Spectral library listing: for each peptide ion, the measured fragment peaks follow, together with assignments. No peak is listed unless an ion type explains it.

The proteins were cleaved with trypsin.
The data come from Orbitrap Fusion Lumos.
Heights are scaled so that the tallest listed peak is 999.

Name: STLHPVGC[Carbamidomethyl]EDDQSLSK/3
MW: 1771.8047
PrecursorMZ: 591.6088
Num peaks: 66
101.070 42 Imm-Q
102.055 199 Imm-E
110.071 415 Imm-H
129.102 150 y(1)-H2O
130.086 87 y(1)-NH3
133.043 209 Imm-C(cam)
147.112 184 y(1)
161.092 308 a(2)
169.133 135 int PV-CO
171.075 34 b(2)-H2O
173.127 38 int SL-CO
189.087 263 b(2)
197.127 70 int PV
201.123 40 int SL
216.134 89 y(2)-H2O
218.059 108 int GC[Carbamidomethyl]
223.155 85 int LH-CO
234.145 478 y(2)
235.118 80 int HP
244.093 80 int DQ
251.149 356 int LH
254.148 70 int PVG
284.159 60 b(3)-H2O
313.112 68 int DQS-H2O
331.123 45 int DQS
334.184 55 int HPV
347.099 44 int GC[Carbamidomethyl]E
347.228 143 y(3)
352.196 87 int TLH
359.117 72 int DDQ
411.233 242 a(4)
421.216 80 b(4)-H2O
426.704 54 b(8)++
434.259 389 y(4)
439.228 687 b(4)
446.151 61 int DDQS
536.282 95 b(5)
541.224 73 y(9)++
543.221 73 int PVGC[Carbamidomethyl]E
544.305 75 y(5)-H2O
545.291 264 y(5)-NH3
562.317 281 y(5)
607.353 91 a(6)
635.352 208 b(6)
658.252 67 int PVGC[Carbamidomethyl]ED
660.322 36 y(6)-NH3
667.794 127 y(12)++
674.356 67 b(7)-H2O
677.345 503 y(6)
692.371 419 b(7)
774.358 60 y(7)-H2O
775.344 58 y(7)-NH3
792.371 999 y(7)
824.408 96 a(8)
834.397 54 b(8)-H2O
852.403 349 b(8)
903.405 279 y(8)-H2O
921.410 488 y(8)
981.444 101 b(9)
1120.450 49 y(10)-H2O
1138.467 206 y(10)
1211.500 46 b(11)
1237.530 32 y(11)
1316.584 91 y(12)-H2O
1334.578 337 y(12)
1453.636 88 y(13)-H2O
P(correct): 0.99

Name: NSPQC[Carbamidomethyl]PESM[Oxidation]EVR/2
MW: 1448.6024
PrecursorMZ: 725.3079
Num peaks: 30
101.070 23 Imm-Q
133.043 22 Imm-C(cam)
174.087 117 a(2)
175.118 106 y(1)
198.122 95 int PQ-CO
202.081 69 b(2)
226.118 521 int PQ
274.186 126 y(2)
289.096 46 int QC[Carbamidomethyl]
295.139 62 int SPQ-H2O
299.135 57 b(3)
313.149 26 int SPQ
386.148 277 int PQC[Carbamidomethyl]
410.168 46 b(4)-NH3
432.199 74 y(7)++
512.214 79 y(8)++
550.263 29 y(4)
573.299 56 y(5)-CH4SO
616.256 69 y(10)-NH3++
637.299 71 y(5)
799.393 795 y(7)-CH4SO
846.371 39 y(7)-NH3
863.389 999 y(7)
959.422 533 y(8)-CH4SO
1023.419 562 y(8)
1087.483 100 y(9)-CH4SO
1133.471 82 y(9)-H2O
1134.448 58 y(9)-NH3
1184.528 436 y(10)-CH4SO
1248.533 546 y(10)
P(correct): 0.99

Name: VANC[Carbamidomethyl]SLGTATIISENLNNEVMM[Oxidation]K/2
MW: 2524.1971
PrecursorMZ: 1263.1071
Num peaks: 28
129.102 154 y(1)-H2O
147.113 130 y(1)
171.112 155 b(2)
285.155 460 b(3)
294.148 210 y(2)
344.104 223 int NC[Carbamidomethyl]S-H2O
361.193 163 y(3)-CH4SO
362.112 161 int NC[Carbamidomethyl]S
407.177 170 y(3)-H2O
425.187 999 y(3)
445.188 249 b(4)
460.260 266 y(4)-CH4SO
524.258 425 y(4)
532.217 161 b(5)
627.285 145 b(6)-H2O
645.303 147 b(6)
653.309 243 y(5)
703.346 331 y(6)-CH4SO
767.342 778 y(6)
817.387 546 y(7)-CH4SO
881.392 478 y(7)
930.465 160 y(8)-CH4SO
957.457 156 b(10)-H2O
1108.503 306 y(9)
1260.583 891 y(11)-CH4SO
1324.594 619 y(11)
1373.674 420 y(12)-CH4SO
1437.663 300 y(12)
P(correct): 0.95